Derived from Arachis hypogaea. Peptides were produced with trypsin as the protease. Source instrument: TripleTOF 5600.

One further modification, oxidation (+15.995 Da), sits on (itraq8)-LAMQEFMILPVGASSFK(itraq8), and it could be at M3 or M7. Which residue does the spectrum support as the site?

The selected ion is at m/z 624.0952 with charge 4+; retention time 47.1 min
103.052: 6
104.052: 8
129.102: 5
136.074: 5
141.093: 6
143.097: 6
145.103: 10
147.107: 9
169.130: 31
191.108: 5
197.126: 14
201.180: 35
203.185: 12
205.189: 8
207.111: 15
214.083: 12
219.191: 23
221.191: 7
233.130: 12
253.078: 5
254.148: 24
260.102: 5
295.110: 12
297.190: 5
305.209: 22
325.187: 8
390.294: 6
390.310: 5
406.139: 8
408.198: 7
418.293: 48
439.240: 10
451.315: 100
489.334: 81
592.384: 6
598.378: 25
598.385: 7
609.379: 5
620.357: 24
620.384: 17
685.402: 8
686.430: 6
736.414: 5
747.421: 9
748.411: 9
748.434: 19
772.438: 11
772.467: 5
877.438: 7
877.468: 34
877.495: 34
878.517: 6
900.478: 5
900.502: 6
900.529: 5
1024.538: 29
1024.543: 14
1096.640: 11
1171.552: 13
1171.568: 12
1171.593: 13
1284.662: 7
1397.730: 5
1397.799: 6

The modification is assigned to M7: (itraq8)-LAMQEFM(ox)ILPVGASSFK(itraq8). The signal assigned to b3 at 620.384, b4 at 748.434 and b5 at 877.468 is compatible with M7 and not with M3.

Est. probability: 99%
Ions assigned:
104.052 → imm(M)
197.126 → int(PV)
254.148 → int(PVG)
295.110 → int(FM(ox))
305.209 → tag ion
325.187 → int(PVGA)
418.293 → b1
451.315 → y1
489.334 → b2
592.384 → a3
598.385 → y2
620.384 → b3
748.434 → b4
772.438 → y4
877.468 → b5
900.502 → y6
1024.543 → b6
1096.640 → y8
1171.568 → b7
1284.662 → b8
1397.730 → b9